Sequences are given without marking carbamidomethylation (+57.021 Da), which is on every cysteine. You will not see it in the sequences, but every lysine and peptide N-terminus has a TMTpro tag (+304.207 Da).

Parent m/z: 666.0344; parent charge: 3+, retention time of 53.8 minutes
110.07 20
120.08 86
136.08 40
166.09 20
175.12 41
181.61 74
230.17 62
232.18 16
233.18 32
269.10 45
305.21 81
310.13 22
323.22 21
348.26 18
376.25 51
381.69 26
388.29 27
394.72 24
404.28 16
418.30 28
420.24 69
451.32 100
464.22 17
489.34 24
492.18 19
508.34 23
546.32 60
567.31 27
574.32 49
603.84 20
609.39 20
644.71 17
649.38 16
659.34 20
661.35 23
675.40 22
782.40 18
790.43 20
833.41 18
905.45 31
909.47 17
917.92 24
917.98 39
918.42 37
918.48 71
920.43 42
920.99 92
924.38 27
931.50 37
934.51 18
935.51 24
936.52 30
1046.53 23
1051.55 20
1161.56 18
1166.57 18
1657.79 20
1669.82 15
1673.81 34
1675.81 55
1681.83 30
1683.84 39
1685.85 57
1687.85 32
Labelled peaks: none made
Top hit: none found
Measured neutral mass: 1995.081 Da

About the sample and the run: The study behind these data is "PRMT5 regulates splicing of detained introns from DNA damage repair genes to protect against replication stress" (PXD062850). The sample material stems from Homo sapiens. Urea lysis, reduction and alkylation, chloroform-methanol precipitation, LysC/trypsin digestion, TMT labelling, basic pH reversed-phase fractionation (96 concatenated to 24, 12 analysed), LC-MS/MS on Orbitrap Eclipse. Sample details: material: Merkel cell carcinoma cells. Enzymatic digestion was performed using trypsin. Precursors were fragmented using HCD; instrument: Orbitrap Eclipse.